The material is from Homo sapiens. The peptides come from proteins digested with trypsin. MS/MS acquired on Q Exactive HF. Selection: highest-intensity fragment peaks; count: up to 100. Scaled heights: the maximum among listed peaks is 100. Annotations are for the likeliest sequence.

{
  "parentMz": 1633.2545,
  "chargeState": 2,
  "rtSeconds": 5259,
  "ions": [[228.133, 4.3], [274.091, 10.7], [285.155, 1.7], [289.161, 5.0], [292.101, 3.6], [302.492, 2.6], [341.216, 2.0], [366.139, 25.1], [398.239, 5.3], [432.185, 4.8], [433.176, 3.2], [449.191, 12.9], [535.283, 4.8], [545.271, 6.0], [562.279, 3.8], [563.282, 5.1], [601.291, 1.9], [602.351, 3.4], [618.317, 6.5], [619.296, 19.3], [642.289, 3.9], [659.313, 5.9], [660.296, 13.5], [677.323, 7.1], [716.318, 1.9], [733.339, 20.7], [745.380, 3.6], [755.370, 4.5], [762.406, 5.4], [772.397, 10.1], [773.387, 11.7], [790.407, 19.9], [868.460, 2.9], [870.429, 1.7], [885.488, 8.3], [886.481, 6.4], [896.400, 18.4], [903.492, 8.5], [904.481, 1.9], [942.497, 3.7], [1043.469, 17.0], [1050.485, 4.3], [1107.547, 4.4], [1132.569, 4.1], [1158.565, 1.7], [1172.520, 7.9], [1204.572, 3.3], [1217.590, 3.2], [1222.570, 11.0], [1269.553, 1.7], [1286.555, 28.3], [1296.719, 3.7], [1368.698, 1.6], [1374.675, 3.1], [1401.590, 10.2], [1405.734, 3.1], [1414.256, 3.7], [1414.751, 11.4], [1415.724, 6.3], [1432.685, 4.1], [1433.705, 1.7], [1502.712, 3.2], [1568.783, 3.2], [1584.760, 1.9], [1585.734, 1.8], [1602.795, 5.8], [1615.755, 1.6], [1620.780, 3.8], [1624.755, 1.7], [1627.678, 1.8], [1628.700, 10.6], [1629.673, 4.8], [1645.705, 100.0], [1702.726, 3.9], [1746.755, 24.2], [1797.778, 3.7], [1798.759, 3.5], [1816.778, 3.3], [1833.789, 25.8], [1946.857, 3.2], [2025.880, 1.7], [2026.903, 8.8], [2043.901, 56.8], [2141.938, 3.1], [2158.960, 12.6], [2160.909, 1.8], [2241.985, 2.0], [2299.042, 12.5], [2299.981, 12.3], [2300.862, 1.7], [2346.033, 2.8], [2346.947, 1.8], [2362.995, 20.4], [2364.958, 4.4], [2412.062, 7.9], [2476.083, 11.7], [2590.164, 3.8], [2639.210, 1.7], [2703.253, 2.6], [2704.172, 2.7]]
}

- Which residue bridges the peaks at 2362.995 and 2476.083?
  The spacing of 113.088 matches leucine or isoleucine (L/I), whose residue mass is 113.084.

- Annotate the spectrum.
  289.161 [y2 +NR], 449.191 [y3 +C(+57.02)], 562.279 [y4 +L], 619.296 [y5 +G], 733.339 [y6 +N], 896.400 [y7 +Y], 1043.469 [y8 +F], 1172.520 [y9 +E], 1286.555 [y10 +N], 1401.590 [y11 +D], 1645.705 [y13 +PF], 1746.755 [y14 +T], 1833.789 [y15 +S], 1946.857 [y16 +L], 2043.901 [y17 +P], 2158.960 [y18 +D], 2362.995 [y20 +GM(+15.99)], 2476.083 [y21 +L], 563.282 [b6], 677.323 [b7 +N], 790.407 [b8 +I], 903.492 [b9 +L], 1107.547 [b11 +GM(+15.99)], 1222.570 [b12 +D], 1620.780 [b16], 716.318 [y6-NH3], 1627.678 [y13-H2O], 2026.903 [y17-NH3], 2141.938 [y18-NH3], 2241.985 [y19-CH4SO], 2639.210 [y23-CH4SO], 432.185 [b5-H2O], 545.271 [b6-H2O], 659.313 [b7-H2O], 660.296 [b7-NH3], 772.397 [b8-H2O], 773.387 [b8-NH3], 885.488 [b9-H2O], 942.497 [b10-H2O], 1204.572 [b12-H2O], 1502.712 [b15-NH3], 1602.795 [b16-H2O], 535.283 [a6], 228.133 [internal IN], 285.155 [internal GIN], 341.216 [internal INI], 398.239 [internal GINI], 433.176 [internal LGM(+15.99)D]

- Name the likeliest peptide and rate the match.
    TAGYGINILGM(+15.99)DPLSTPFDNEFYNGLC(+57.02)NR (prob. 99%)